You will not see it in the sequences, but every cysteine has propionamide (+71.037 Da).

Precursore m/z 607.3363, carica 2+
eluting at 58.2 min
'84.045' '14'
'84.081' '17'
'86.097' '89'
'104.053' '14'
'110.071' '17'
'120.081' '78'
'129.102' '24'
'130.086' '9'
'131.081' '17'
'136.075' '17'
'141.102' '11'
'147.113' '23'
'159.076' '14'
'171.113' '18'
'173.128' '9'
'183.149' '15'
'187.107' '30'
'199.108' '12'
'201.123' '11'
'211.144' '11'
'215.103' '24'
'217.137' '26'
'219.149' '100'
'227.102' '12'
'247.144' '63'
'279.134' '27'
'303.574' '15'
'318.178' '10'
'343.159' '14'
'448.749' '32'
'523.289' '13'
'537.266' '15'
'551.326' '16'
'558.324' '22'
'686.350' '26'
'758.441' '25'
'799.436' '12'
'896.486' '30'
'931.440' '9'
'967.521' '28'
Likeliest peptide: FVAPLYYVNK - very high, 99%
Elemental formula: C61H88N12O14; Explained intensity: 65%; Bonds covered: 6 of 9; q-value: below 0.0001; Source protein: Sulfate transporter (SLC26A2, Q9BEG8); Location: 578-587; Species: Bos taurus; Precursor neutral mass: 1212.658 Da; Order not fixed by the main ion series: F1-V2, Y7-N9
Peak labels:
84.081	Imm-K-NH3
86.097	Imm-L/I
120.081	Imm-F
129.102	y1-H2O
130.086	y1-NH3
136.075	Imm-Y
147.113	y1
171.113	int(VA)
183.149	int(PL-CO)
211.144	int(PL)
219.149	a2
247.144	b2
318.178	b3
448.749	y7^2
523.289	y4
537.266	int(PLYY)
686.350	y5
799.436	y6
896.486	y7
967.521	y8

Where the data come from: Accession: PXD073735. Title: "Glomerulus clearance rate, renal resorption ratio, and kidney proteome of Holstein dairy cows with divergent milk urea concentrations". Derived from Bos taurus. Sample conditions: strain: German Holstein; material: kidney cortex and medulla; medium: total mixed ration, 15% crude protein. Protein digestion was performed with trypsin. Instrument for these spectra: Q Exactive HF.